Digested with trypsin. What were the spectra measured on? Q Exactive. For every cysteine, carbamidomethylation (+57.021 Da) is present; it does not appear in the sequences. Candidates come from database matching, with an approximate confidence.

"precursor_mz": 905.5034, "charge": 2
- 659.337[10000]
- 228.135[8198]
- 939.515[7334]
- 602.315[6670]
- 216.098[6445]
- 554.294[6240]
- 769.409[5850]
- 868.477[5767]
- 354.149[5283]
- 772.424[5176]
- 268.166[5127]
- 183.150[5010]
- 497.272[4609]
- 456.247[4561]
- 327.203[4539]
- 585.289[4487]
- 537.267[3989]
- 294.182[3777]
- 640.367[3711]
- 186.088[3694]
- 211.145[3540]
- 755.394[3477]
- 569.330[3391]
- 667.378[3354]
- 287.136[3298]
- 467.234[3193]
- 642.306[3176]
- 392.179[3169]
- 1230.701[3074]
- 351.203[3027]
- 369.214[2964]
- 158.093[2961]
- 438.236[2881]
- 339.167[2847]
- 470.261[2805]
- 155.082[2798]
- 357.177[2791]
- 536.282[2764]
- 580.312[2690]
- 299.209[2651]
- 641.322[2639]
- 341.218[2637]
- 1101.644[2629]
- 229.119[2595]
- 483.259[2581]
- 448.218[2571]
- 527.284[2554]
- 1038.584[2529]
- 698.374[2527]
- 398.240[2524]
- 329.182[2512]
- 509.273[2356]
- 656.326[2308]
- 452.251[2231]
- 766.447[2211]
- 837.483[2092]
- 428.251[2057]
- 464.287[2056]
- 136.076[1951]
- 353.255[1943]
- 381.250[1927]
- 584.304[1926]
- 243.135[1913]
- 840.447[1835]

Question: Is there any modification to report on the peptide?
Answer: No modification to report.

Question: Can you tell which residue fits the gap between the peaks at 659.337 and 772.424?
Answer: Between the peaks lies a gap of 113.087, matching leucine or isoleucine (L/I), for which the residue mass is 113.084.

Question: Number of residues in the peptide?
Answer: 19 residues long.

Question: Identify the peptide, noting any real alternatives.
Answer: GGLVEIEAVAVLGPLTNAS - high, 99%

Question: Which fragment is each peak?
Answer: b3 = 228.135, int(LGP) = 268.166, int(TNA) = 287.136, a4 = 299.209, b4 = 327.203, int(LTN) = 329.182, int(AVAV) = 341.218, int(GPLT) = 369.214, int(LGPL) = 381.250, y4 = 392.179, a5 = 428.251, b5-H2O = 438.236, b5 = 456.247, int(PLTNA) = 497.272, b6 = 569.330, y6-H2O = 584.304, y6-NH3 = 585.289, y6 = 602.315, y7-H2O = 641.322, y7-NH3 = 642.306, y7 = 659.337, b7 = 698.374, y8-NH3 = 755.394, b8 = 769.409, y8 = 772.424, b9 = 868.477, b10 = 939.515, b11 = 1038.584

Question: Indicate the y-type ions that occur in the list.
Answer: y4, y6, y7 and y8.

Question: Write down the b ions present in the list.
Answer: b3, b4, b5, b6, b7, b8, b9, b10 and b11.

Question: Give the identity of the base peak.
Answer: m/z 659.337 is labelled y7, which refers to the last 7 residues (GPLTNAS), charge 1+.

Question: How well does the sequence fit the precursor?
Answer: The theoretical value, m/z 905.5015, yields a relative error of +2.1 ppm.